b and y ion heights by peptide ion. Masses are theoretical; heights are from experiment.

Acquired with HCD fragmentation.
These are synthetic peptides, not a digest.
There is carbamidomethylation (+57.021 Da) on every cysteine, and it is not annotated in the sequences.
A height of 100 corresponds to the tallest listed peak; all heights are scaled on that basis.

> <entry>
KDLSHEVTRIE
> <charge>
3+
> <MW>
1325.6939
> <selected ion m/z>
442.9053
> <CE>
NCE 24
"ProductMz","rel_int","assignment"
"148.060","21","y1"
"261.145","3","y2"
"291.156","19","b5++"
"355.677","29","b6++"
"357.213","1","b3"
"373.706","3","y6++"
"405.211","9","b7++"
"417.246","4","y3"
"444.245","2","b4"
"485.751","9","y8++"
"518.293","25","y4"
"533.786","2","b9++"
"542.293","20","y9++"
"581.304","12","b5"
"590.328","3","b10++"
"599.807","100","y10++"
"617.362","35","y5"
"710.347","2","b6"
"746.404","23","y6"

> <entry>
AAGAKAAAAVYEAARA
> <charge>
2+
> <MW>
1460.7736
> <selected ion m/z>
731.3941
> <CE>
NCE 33
"ProductMz","rel_int","assignment"
"136.074","4","Imm-Y"
"143.081","8","b2"
"200.103","34","b3"
"271.140","24","b4"
"317.193","3","y3"
"388.230","4","y4"
"399.235","14","b5"
"470.272","31","b6"
"537.783","2","b12++"
"541.309","15","b7"
"596.328","23","y12++"
"612.346","8","b8"
"631.846","2","y13++"
"660.357","10","y14++"
"686.870","3","b15++"
"695.875","9","y15++"
"850.442","35","y8"
"921.479","50","y9"
"992.516","75","y10"
"1063.553","100","y11"
"1191.648","18","y12"
"1319.707","3","y14"

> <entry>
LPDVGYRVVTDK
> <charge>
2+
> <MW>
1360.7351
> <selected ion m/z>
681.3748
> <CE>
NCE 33
"ProductMz","rel_int","assignment"
"147.113","19","y1"
"211.144","6","b2"
"262.140","9","y2"
"326.171","14","b3"
"363.187","13","y3"
"425.239","3","b4"
"462.256","2","y4"
"469.259","2","y8++"
"518.793","25","y9++"
"561.324","1","y5"
"576.306","7","y10++"
"608.322","5","b11++"
"624.833","100","y11++"
"717.425","3","y6"
"801.425","2","b7"
"880.489","4","y7"
"900.494","2","b8"
"937.510","24","y8"
"999.562","6","b9"
"1036.579","14","y9"
"1100.610","3","b10"
"1151.605","20","y10"
"1215.637","8","b11"
"1248.658","9","y11"

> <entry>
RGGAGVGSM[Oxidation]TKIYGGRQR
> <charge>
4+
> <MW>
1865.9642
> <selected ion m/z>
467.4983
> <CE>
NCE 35
"ProductMz","rel_int","assignment"
"175.119","5","y1"
"249.643","3","b6++"
"271.151","2","b3"
"278.154","3","b7++"
"287.164","2","y5++"
"303.178","2","y2"
"321.670","2","b8++"
"326.526","2","y8+++"
"342.188","7","b4"
"360.209","3","y9+++"
"368.696","13","y6++"
"399.210","100","b5"
"409.221","6","y10+++"
"425.238","39","y7++"
"432.224","4","b13+++"
"438.231","7","y11+++"
"451.231","7","b14+++"
"457.238","10","y12+++"
"489.286","32","y8++"
"498.278","22","b6"
"539.809","47","y9++"
"555.300","27","b7"
"570.962","1","y17+++"
"573.322","4","y5"
"613.327","8","y10++"
"642.332","9","b8"
"647.832","2","b13++"
"656.843","4","y11++"
"676.343","4","b14++"
"685.354","13","y12++"
"736.385","3","y6"
"789.367","2","b9"
"849.469","1","y7"

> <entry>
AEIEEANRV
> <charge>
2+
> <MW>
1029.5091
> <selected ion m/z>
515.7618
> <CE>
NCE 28
"ProductMz","rel_int","assignment"
"201.087","73","b2"
"274.187","3","y2"
"314.171","15","b3"
"359.180","2","y6++"
"388.230","11","y3"
"415.722","24","y7++"
"443.214","7","b4"
"457.222","2","b8++"
"459.267","31","y4"
"572.256","2","b5"
"588.310","72","y5"
"717.353","100","y6"
"830.437","59","y7"
"959.479","1","y8"

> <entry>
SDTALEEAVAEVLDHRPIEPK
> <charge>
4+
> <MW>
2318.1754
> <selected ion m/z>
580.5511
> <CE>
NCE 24
"ProductMz","rel_int","assignment"
"147.113","2","y1"
"203.066","52","b2"
"244.166","20","y2"
"304.114","19","b3"
"375.151","7","b4"
"438.756","11","y7++"
"468.593","14","y12+++"
"488.235","5","b5"
"496.270","5","y8++"
"501.616","9","y13+++"
"525.295","4","y14+++"
"552.812","12","y9++"
"568.309","5","y15+++"
"583.345","3","y5"
"602.346","17","y10++"
"611.323","17","y16+++"
"617.278","3","b6"
"649.018","63","y17+++"
"666.867","35","y11++"
"672.697","39","y18+++"
"702.386","100","y12++"
"706.379","71","y19+++"
"744.722","6","y20+++"
"746.320","6","b7"
"751.920","31","y13++"
"787.438","24","y14++"
"817.357","10","b8"
"851.960","45","y15++"
"876.505","4","y7"
"916.481","35","y16++"
"973.023","23","y17++"
"1008.542","3","y18++"

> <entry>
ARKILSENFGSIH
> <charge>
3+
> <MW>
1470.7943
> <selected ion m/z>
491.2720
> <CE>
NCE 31
"ProductMz","rel_int","assignment"
"156.077","100","y1"
"228.146","2","b2"
"235.166","2","b4++"
"269.161","10","y2"
"280.645","3","y5++"
"291.708","4","b5++"
"335.224","2","b6++"
"337.666","1","y6++"
"356.193","5","y3"
"356.240","4","b3"
"399.745","9","b7++"
"413.214","36","y4"
"456.767","8","b8++"
"469.325","8","b4"
"530.301","3","b9++"
"560.283","21","y5"
"582.409","10","b5"
"658.870","2","b12++"
"669.441","3","b6"
"674.326","11","y6"
"798.483","7","b7"
"803.368","3","y7"
"890.400","4","y8"
"912.526","4","b8"
"1203.648","2","b11"

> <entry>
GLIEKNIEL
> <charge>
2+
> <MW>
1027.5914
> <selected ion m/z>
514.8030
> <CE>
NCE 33
"ProductMz","rel_int","assignment"
"132.102","100","y1"
"171.113","55","b2"
"261.145","11","y2"
"284.197","25","b3"
"328.192","2","b6++"
"374.229","1","y3"
"413.239","18","b4"
"429.750","6","y7++"
"449.256","2","b8++"
"488.271","5","y4"
"541.334","14","b5"
"616.366","39","y5"
"655.377","61","b6"
"745.409","49","y6"
"768.461","36","b7"
"858.493","24","y7"
"897.504","13","b8"

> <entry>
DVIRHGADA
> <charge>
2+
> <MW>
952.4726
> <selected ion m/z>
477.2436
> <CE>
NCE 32
"ProductMz","rel_int","assignment"
"205.082","42","y2"
"215.103","39","b2"
"311.177","40","b5++"
"339.688","96","b6++"
"370.196","22","y7++"
"375.206","58","b7++"
"432.720","97","b8++"
"470.199","34","y5"
"484.288","28","b4"
"621.347","30","b5"
"626.300","55","y6"
"739.385","100","y7"
"749.405","31","b7"

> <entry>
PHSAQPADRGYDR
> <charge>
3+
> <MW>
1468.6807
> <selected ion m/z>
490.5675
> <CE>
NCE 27
"ProductMz","rel_int","assignment"
"175.119","6","y1"
"235.119","32","b2"
"322.151","1","b3"
"333.670","4","y5++"
"475.228","4","y8++"
"510.231","1","y4"
"521.247","2","b5"
"539.257","2","y9++"
"574.776","11","y10++"
"618.299","100","b6"
"648.292","3","b12++"
"686.821","15","y12++"

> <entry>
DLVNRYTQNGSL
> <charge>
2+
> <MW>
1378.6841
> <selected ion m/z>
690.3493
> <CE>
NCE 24
"ProductMz","rel_int","assignment"
"219.134","67","y2"
"229.118","100","b2"
"328.187","33","b3"
"581.286","100","b10++"
"598.331","33","b5"
"624.802","100","b11++"
"761.394","67","b6"
"862.442","67","b7"
"990.500","100","b8"
"1052.512","33","y9"
"1104.543","33","b9"